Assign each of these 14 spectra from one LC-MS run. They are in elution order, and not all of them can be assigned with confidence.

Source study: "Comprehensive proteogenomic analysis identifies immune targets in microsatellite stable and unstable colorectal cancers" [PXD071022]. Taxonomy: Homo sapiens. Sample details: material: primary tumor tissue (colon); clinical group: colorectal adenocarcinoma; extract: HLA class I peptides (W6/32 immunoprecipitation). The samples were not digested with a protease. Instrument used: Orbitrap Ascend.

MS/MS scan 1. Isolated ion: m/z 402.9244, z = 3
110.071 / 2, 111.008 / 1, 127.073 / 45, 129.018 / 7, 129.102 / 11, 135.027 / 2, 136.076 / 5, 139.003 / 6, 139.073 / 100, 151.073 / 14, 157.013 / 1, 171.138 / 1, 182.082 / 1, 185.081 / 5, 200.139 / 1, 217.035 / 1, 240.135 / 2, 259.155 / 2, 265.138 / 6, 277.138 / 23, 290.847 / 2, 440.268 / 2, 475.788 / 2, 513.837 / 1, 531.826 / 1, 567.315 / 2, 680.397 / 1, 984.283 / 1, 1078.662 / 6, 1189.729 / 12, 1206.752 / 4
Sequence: KKAAKLKEKY
Conf.: probable
Stretches of unproven order: K7-K9
Peak assignments: y1 +Y at 182.082, y4 +KEK at 567.315, y5 +L at 680.397, y7²⁺ +AK at 440.268, y8²⁺ +A at 475.788, y9 +K at 1078.662, b2²⁺ +KK at 129.102, b4²⁺ +AA at 200.139, prec at 1206.752, imm(Y) at 136.076

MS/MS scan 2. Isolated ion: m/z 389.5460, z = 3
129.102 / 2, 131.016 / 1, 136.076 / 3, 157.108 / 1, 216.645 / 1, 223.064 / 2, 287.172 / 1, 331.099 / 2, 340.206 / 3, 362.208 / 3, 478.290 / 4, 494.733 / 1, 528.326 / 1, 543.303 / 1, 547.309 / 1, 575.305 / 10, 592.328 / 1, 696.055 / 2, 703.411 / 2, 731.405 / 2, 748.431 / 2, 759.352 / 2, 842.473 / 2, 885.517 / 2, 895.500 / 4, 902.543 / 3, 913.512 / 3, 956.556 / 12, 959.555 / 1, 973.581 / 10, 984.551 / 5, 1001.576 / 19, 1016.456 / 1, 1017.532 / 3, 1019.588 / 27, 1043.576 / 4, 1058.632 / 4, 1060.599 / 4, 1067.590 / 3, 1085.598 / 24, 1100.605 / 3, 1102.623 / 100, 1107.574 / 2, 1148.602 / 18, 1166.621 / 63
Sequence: RRFDRKAAM[Oxidation]
Conf.: probable
Stretches of unproven order: F3-D4, K6-A8
Peak assignments: y5 at 592.328, b2²⁺ +RR at 157.108, b4 +FD at 575.305, b5 +R at 731.405, b8 +KAA at 1001.576, y5-CH4SO at 528.326, b6-NH3 at 842.473, b7-NH3 at 913.512, b8-NH3 at 984.551, a4 at 547.309, a5 at 703.411, a8 at 973.581, prec at 1166.621

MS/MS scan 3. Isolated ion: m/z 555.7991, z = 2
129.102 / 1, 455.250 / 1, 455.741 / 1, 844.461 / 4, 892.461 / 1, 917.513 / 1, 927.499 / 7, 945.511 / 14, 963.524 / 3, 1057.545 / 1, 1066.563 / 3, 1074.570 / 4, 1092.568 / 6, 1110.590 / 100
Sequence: TKRKENSTF
Conf.: probable
Stretches of unproven order: T1-S7
Peak assignments: b7 at 844.461, b8 +T at 945.511, b8-H2O at 927.499, a8 at 917.513, prec at 1110.590

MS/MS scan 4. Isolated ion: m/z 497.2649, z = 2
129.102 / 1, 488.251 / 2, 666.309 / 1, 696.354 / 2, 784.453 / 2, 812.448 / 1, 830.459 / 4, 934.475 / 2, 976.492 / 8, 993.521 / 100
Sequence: RASRGGQVY
Conf.: possible
Peak assignments: b8 at 812.448, b7-NH3 at 696.354, a8 at 784.453, prec-H2O²⁺ at 488.251, prec at 993.521

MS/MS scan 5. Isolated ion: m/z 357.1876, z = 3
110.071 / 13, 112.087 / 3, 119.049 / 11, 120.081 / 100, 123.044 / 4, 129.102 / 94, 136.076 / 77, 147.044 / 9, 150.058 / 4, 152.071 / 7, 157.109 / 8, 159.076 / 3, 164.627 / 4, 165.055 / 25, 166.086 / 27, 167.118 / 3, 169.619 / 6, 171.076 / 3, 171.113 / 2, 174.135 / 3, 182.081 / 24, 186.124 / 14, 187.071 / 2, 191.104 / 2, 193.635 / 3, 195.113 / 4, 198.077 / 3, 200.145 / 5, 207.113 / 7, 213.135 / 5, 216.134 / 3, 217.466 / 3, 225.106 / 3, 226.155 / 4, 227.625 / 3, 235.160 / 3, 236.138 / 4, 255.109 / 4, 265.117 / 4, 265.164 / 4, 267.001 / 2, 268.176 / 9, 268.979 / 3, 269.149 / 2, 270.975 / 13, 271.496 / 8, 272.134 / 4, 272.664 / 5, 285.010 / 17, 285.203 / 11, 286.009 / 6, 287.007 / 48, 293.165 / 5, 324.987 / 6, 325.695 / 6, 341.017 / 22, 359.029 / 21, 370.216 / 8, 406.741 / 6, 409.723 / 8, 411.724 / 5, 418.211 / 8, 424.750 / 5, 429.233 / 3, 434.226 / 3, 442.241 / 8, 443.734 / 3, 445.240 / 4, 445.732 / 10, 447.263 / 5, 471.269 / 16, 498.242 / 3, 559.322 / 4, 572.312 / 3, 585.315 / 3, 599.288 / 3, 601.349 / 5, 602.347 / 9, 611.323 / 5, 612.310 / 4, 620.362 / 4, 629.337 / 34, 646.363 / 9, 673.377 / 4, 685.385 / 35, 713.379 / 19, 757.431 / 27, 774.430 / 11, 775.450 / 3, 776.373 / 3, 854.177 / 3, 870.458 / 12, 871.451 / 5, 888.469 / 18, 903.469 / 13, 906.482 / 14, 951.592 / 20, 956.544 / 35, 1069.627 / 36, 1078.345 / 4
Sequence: RKADTGKMY
Conf.: confident
Stretches of unproven order: R1-K2, A3-D4
Peak assignments: y1 +Y at 182.081, y4 +GKM at 498.242, y5 +T at 599.288, b2 +RK at 285.203, b4 +AD at 471.269, b4²⁺ at 236.138, b5 +T at 572.312, b6 +G at 629.337, b7 +K at 757.431, b8 +M at 888.469, b2-NH3 at 268.176, b3-H2O²⁺ at 169.619, b4-NH3²⁺ at 227.625, b6-H2O at 611.323, b6-NH3 at 612.310, b7-H2O²⁺ at 370.216, b8-H2O at 870.458, b8-NH3 at 871.451, int. TGKM at 418.211, imm(R-NH3) at 112.087, imm(Y) at 136.076

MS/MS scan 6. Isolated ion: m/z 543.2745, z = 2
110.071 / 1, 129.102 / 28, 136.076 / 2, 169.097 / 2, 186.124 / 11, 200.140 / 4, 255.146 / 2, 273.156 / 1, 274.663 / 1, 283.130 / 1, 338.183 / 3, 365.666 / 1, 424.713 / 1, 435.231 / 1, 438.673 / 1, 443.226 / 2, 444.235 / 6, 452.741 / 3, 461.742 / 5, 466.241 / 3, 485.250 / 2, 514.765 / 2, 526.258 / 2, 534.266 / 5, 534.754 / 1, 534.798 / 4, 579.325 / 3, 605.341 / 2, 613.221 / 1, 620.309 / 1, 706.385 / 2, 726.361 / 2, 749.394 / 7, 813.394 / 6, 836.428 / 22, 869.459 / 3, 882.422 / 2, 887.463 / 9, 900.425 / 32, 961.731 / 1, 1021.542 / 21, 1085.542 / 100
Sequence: GKSSM[Oxidation]IQRY
Conf.: confident
Stretches of unproven order: none
Peak assignments: y2 +RY at 338.183, y3 +Q at 466.241, y4 +I at 579.325, y5 +M[Oxidation] at 726.361, y6 +S at 813.394, y7 +S at 900.425, y8²⁺ +K at 514.765, b2 +GK at 186.124, b3 +S at 273.156, b6 +SM[Oxidation]I at 620.309, b8²⁺ +QR at 452.741, y6-CH4SO at 749.394, y7-CH4SO at 836.428, y7-H2O at 882.422, b2-NH3 at 169.097, b3-H2O at 255.146, b5-CH4SO at 443.226, prec-H2O²⁺ at 534.266, prec at 1085.542, imm(Y) at 136.076

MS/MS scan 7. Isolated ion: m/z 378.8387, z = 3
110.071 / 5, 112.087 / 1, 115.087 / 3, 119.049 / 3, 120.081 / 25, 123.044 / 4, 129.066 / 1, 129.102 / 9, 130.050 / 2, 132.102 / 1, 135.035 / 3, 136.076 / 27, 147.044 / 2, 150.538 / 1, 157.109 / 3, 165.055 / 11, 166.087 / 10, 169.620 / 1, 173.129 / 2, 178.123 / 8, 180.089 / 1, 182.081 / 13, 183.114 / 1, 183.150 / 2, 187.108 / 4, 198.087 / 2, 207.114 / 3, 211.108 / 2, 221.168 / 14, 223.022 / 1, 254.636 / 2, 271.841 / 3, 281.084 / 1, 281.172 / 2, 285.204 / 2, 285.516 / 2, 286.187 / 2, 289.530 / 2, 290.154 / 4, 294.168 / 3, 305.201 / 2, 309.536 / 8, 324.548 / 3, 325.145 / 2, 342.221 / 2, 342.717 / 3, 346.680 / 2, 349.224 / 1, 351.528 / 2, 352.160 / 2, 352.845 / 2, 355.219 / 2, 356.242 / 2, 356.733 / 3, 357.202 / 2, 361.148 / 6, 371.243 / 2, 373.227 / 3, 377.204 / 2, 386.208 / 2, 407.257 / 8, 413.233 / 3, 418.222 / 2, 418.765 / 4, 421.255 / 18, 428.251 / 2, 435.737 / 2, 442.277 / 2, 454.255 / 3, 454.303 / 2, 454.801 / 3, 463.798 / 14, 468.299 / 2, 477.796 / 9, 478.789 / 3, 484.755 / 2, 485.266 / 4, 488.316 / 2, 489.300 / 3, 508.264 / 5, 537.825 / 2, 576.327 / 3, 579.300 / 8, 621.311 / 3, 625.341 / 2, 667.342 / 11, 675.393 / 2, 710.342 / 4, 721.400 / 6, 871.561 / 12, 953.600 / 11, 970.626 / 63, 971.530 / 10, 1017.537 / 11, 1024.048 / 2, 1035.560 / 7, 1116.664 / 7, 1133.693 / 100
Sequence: RHVDAMNEY
Conf.: probable
Stretches of unproven order: R1-H2, V3-D4, N7-E8
Peak assignments: y1 +Y at 182.081, b2 +RH at 294.168, b4 +VD at 508.264, b4²⁺ at 254.636, b5 +A at 579.300, b5²⁺ at 290.154, b6 +M at 710.342, imm(H) at 110.071, imm(R-NH3) at 112.087, imm(Y) at 136.076

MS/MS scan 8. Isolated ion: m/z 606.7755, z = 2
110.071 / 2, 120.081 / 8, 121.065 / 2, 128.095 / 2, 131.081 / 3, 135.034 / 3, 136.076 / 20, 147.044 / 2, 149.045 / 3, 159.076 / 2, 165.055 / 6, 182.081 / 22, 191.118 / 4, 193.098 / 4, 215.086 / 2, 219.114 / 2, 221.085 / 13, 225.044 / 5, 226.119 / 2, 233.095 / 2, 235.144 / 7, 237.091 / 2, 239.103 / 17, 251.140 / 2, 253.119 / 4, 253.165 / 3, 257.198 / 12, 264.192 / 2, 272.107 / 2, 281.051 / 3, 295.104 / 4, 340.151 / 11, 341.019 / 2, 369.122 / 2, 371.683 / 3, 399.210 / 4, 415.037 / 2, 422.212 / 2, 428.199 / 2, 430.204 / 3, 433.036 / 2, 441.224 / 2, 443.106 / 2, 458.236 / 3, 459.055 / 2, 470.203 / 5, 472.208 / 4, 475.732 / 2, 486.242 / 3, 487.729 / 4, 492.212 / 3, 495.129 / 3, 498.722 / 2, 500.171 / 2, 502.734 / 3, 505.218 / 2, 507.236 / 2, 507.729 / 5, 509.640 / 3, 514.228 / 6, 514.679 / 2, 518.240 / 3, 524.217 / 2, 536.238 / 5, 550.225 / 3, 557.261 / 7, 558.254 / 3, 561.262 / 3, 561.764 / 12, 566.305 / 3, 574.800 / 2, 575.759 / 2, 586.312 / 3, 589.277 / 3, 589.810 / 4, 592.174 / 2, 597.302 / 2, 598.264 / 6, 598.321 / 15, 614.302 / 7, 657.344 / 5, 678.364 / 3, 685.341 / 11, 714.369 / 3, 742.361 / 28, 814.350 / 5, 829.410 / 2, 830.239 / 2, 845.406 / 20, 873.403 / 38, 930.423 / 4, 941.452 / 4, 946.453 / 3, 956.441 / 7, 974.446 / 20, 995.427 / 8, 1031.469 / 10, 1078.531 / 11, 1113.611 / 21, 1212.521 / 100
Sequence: NRGASQAGMTGY
Conf.: confident
Stretches of unproven order: N1-A4
Peak assignments: y1 +Y at 182.081, y2 +G at 239.103, y3 +T at 340.151, b4 at 399.210, b5 +S at 486.242, b6 +Q at 614.302, b7 +A at 685.341, b8 +G at 742.361, b8²⁺ at 371.683, b9 +M at 873.403, b10 +T at 974.446, b10²⁺ at 487.729, b11 +G at 1031.469, b9-H2O²⁺ at 428.199, b10-H2O at 956.441, b11-H2O²⁺ at 507.236, b11-NH3²⁺ at 507.729, a7 at 657.344, a8 at 714.369, a9 at 845.406, a10 at 946.453, prec-NH3²⁺ at 598.264, imm(Y) at 136.076

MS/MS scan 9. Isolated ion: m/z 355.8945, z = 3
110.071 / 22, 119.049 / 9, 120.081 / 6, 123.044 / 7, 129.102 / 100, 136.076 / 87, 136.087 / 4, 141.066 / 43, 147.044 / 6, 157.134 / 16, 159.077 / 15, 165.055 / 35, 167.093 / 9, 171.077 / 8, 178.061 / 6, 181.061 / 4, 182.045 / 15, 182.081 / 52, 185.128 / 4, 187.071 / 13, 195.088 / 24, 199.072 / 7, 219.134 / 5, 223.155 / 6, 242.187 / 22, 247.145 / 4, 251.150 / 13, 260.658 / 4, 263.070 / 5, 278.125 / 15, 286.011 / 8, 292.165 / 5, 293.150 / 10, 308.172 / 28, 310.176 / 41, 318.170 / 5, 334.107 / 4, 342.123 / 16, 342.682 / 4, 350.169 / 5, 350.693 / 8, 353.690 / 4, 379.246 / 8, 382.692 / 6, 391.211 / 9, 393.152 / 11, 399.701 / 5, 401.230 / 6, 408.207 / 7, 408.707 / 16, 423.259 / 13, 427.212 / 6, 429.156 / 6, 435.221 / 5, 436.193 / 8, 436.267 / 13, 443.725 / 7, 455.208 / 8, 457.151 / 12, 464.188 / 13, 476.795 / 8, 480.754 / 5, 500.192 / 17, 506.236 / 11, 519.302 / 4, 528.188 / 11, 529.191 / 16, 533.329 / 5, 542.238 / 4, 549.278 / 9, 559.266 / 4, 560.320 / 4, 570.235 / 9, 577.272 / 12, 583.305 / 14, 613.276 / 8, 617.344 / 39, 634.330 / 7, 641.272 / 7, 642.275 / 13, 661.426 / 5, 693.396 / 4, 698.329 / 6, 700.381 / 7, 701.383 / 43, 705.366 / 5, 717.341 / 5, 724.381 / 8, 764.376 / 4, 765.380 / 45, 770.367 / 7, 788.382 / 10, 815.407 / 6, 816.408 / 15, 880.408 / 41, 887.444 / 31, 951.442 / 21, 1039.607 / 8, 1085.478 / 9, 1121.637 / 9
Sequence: LKYKSKVSL
Conf.: probable
Stretches of unproven order: S5-V7, S8-L9
Peak assignments: y2 +SL at 219.134, y5 +SKV at 533.329, y6 +K at 661.426, y8²⁺ +KY at 476.795, b2 +LK at 242.187, imm(Y) at 136.076

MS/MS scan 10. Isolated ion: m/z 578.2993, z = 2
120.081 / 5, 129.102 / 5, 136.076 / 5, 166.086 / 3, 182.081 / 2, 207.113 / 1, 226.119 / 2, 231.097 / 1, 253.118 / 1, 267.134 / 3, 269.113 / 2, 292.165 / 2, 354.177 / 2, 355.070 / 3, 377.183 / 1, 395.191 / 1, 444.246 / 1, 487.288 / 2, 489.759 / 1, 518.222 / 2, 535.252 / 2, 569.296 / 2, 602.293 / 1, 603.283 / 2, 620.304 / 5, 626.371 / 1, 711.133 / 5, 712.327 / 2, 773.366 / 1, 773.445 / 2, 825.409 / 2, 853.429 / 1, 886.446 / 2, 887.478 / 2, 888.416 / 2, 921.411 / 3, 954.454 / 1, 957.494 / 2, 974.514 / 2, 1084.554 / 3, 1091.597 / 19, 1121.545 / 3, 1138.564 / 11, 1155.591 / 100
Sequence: RKLNNFNSY
Conf.: probable
Stretches of unproven order: R1-N5
Peak assignments: y1 +Y at 182.081, y2 +S at 269.113, b5 at 626.371, b6 +F at 773.445, b7 +N at 887.478, b7²⁺ at 444.246, b8 +S at 974.514, b8-NH3 at 957.494, prec-H2O²⁺ at 569.296, prec at 1155.591, imm(F) at 120.081, imm(Y) at 136.076
Probably mixed in: YKDQPQQTF, charge 2, m/z 577.78; its peaks: y1 at 166.086, y2 at 267.134, b2 at 292.165, y3 at 395.191, b4 at 535.252, y5 at 620.304, b7 at 888.416

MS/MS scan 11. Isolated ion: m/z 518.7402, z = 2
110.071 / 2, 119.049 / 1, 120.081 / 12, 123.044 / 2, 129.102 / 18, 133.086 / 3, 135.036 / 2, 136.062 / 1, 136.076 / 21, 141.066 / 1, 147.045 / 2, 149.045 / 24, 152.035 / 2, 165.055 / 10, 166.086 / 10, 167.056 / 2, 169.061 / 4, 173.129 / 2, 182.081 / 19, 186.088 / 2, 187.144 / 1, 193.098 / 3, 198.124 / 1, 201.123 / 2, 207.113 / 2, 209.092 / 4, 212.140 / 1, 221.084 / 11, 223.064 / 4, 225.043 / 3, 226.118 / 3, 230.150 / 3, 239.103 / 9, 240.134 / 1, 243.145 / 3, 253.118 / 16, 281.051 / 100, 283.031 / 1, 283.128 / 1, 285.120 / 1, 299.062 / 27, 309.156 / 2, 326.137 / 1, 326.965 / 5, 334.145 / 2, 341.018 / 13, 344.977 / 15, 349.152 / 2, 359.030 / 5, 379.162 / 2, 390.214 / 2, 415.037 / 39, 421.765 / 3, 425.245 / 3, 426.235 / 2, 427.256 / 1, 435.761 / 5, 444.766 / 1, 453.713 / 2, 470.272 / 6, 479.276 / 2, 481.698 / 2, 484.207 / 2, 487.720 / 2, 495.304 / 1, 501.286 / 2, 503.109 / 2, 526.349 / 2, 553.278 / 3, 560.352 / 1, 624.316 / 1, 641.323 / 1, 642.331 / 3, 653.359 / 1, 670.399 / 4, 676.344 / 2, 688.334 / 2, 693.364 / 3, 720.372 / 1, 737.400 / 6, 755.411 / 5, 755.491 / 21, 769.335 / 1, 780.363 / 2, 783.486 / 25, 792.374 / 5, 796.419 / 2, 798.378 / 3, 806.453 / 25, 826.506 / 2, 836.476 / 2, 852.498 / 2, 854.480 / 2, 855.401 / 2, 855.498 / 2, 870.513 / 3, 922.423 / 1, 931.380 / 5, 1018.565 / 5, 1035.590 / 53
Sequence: NKFYSGTGY
Conf.: probable
Stretches of unproven order: S5-T7
Peak assignments: y1 +Y at 182.081, y2 +G at 239.103, y5 +SGT at 484.207, y8 +KFY at 922.423, b2 +NK at 243.145, b3 +F at 390.214, b4 +Y at 553.278, b7 +SGT at 798.378, b8 +G at 855.401, y4-H2O at 379.162, b2-NH3 at 226.118, b7-H2O at 780.363, imm(F) at 120.081, imm(Y) at 136.076

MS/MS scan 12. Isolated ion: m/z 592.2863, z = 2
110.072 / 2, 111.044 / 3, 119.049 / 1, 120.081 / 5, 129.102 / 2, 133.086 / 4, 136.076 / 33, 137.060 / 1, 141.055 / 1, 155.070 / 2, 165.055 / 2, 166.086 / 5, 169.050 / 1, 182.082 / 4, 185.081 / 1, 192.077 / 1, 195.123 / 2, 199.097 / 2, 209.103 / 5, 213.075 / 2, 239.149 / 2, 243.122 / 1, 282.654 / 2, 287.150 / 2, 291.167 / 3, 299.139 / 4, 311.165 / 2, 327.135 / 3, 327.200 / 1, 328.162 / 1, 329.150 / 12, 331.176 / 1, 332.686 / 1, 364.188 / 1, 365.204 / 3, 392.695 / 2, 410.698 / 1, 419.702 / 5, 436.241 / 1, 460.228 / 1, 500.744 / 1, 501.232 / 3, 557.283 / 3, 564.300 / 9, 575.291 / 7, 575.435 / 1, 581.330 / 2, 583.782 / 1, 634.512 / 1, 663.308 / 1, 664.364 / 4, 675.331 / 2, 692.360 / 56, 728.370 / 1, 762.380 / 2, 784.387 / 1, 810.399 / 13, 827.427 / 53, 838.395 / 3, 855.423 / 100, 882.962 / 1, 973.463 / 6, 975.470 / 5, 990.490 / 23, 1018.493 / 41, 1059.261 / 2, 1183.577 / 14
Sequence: AHRAQQYYF
Conf.: confident
Stretches of unproven order: A1-H2
Peak assignments: y1 +F at 166.086, y2 +Y at 329.150, y7 at 975.470, b2 +AH at 209.103, b3 +R at 365.204, b4 +A at 436.241, b5 +Q at 564.300, b5²⁺ at 282.654, b6 +Q at 692.360, b7 +Y at 855.423, b8 +Y at 1018.493, b6-NH3 at 675.331, b7-NH3 at 838.395, b7-NH3²⁺ at 419.702, b8-H2O²⁺ at 500.744, b8-NH3²⁺ at 501.232, a6 at 664.364, a7 at 827.427, a8 at 990.490, int. YY-CO at 299.139, int. YY at 327.135, int. AQQ at 328.162, imm(H) at 110.072, imm(F) at 120.081, imm(Y) at 136.076

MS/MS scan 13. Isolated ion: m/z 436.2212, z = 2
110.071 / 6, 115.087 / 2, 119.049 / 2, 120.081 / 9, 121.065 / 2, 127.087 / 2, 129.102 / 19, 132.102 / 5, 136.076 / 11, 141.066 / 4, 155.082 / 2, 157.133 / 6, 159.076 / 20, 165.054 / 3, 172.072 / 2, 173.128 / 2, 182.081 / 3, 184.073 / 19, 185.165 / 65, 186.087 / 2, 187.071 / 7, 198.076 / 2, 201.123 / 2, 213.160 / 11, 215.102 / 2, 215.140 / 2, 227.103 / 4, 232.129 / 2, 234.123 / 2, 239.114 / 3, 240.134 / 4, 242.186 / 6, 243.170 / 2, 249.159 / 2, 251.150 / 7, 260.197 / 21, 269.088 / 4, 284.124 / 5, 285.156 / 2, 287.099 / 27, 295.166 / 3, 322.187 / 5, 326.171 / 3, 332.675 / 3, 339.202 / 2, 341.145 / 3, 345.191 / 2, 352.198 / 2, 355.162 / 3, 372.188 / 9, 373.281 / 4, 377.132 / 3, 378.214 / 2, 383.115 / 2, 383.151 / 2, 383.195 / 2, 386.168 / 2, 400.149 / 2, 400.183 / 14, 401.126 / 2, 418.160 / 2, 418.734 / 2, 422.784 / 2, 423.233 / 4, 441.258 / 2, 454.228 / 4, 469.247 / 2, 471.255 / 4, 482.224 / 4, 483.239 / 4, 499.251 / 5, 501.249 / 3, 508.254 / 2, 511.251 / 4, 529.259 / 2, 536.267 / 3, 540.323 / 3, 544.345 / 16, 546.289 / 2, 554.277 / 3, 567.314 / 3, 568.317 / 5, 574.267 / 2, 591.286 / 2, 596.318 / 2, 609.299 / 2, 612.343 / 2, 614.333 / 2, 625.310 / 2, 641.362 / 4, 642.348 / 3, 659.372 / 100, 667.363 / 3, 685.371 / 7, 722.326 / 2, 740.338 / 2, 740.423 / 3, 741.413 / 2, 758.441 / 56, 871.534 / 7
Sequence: DAALHTML
Conf.: probable
Stretches of unproven order: D1-A2
Peak assignments: y1 +L at 132.102, y4 +HTM at 501.249, y5 +L at 614.333, y6 +A at 685.371, b2 +DA at 187.071, b5 +ALH at 508.254, b6 +T at 609.299, b7 +M at 740.338, y4-H2O at 483.239, y5-H2O at 596.318, y6-H2O at 667.363, b6-H2O at 591.286, b7-H2O at 722.326, a2 at 159.076, imm(H) at 110.071
Probably mixed in: IVDGNLKL, charge 2, m/z 436.27; its peaks: b2 at 213.160, y2 at 260.197, y3 at 373.281, b5 at 499.251, y5 at 544.345, y6 at 659.372, y7 at 758.441

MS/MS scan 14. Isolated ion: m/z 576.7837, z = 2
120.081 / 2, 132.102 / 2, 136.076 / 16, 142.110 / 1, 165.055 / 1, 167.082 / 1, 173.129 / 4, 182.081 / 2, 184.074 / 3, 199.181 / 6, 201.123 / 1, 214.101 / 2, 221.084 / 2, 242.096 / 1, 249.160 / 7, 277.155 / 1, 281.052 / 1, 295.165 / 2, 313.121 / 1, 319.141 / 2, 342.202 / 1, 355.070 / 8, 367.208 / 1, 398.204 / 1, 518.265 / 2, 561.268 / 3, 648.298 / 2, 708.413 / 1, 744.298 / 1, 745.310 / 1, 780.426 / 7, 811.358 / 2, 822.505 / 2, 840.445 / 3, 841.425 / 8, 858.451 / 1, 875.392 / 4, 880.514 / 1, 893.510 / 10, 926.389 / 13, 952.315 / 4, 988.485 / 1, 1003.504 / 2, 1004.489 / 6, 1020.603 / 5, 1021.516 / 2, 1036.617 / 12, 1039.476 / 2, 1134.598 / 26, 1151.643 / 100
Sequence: IIDYLTDHY
Conf.: confident
Stretches of unproven order: L5-D7
Peak assignments: y1 +Y at 182.081, y2 +H at 319.141, y5 +LTD at 648.298, y6 +Y at 811.358, y7 +D at 926.389, y8 +I at 1039.476, b3 +IID at 342.202, a2 at 199.181, imm(Y) at 136.076